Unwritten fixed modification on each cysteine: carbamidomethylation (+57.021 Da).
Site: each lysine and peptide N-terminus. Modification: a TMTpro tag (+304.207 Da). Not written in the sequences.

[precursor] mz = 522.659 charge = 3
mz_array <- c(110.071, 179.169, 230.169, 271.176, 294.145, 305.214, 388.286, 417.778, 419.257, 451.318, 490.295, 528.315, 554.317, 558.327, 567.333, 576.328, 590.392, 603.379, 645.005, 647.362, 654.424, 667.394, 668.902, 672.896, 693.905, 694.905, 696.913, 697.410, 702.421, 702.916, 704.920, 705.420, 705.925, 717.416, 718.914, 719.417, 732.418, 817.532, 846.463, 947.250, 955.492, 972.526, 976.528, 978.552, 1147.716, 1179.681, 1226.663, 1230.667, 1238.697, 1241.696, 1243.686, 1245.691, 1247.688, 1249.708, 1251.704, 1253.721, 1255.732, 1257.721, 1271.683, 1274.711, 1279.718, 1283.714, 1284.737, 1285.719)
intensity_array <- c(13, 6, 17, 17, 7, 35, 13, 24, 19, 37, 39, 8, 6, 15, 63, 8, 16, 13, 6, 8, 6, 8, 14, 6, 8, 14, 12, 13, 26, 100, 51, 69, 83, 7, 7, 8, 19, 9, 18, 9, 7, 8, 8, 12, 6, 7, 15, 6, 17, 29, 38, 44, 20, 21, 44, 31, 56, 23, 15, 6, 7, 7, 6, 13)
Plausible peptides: {"NALENIRK": "99%"}
Molecular formula: C56[13C]14H122N16[15N]4O19; Matched intensity: 19%; Backbone bonds with an ion: 6 of 7; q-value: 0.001; Source protein: Lambda-crystallin homolog (CRYL1, Q9Y2S2); Residues: 44-51; Taxon: Homo sapiens; Neutral mass: 1564.955 Da; Order taken from the database: I6-R7
Fragment matches: b_2+ at 490.30; y_1+ at 451.32; whole tag at 305.21; y_4++ at 417.78; b_4+ at 732.42; b_1+ at 419.26; b_5+ at 846.46; y_2-NH3+ at 590.39; b_7++ at 558.33; b_3+ at 603.38; y_4-NH3+ at 817.53; y_7+ at 1147.72

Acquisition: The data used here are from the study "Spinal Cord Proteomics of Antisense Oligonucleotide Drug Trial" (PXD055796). Sampled organism(s): Homo sapiens. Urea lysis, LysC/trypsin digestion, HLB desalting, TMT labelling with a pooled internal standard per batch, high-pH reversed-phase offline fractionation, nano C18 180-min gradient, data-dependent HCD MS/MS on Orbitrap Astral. Sample details: run type: fraction series; material: spinal cord tissue; extract: high-pH reversed-phase peptide fraction; fraction: 06. Peptides were produced with trypsin as the protease. MS2 spectra: HCD, acquired on Orbitrap Astral.